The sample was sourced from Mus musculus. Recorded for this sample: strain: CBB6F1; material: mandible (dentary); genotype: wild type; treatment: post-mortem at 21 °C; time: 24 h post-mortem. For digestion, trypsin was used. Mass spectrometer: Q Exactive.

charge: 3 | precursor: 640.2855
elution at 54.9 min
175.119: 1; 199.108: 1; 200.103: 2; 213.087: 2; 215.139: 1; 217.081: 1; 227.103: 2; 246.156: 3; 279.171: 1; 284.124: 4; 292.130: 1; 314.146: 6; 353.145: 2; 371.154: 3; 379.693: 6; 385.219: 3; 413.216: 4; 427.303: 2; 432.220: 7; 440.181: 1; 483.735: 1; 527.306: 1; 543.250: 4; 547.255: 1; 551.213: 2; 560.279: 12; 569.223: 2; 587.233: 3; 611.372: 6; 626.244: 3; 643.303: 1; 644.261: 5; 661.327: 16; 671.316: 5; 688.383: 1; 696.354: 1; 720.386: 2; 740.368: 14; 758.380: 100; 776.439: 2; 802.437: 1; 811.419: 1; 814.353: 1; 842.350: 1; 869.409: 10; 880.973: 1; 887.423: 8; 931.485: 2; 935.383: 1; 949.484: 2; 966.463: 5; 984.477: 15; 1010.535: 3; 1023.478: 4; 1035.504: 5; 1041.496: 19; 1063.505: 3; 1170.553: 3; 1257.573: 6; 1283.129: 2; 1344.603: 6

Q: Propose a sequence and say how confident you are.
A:
1. SGFPDASSEGPEPTQGEAR [very high]

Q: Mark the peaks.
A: 758.380 [y7] | 1041.496 [y10] | 661.327 [y6] | 984.477 [y9] | 740.368 [y7-H2O] | 560.279 [y5] | 869.409 [y8-H2O] | 887.423 [y8] | 432.220 [y4] | 379.693 [y7 2+] | 1257.573 [y12] | 1344.603 [y13] | 966.463 [y9-H2O] | 284.124 [int. PDA] | 543.250 [y5-NH3] | 1023.478 [y10-H2O] | 587.233 [int. PDASSE] | 246.156 [y2] | 371.154 [int. PDAS] | 227.103 [int. PE] | 213.087 [int. PD] | 935.383 [b10] | 483.735 [y9-H2O 2+] | 199.108 [int. PT] | 175.119 [y1] | 292.130 [b3] | 217.081 [int. SE]

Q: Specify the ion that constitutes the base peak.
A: m/z 758.380 is y7: the last 7 residues (PTQGEAR), charge 1+.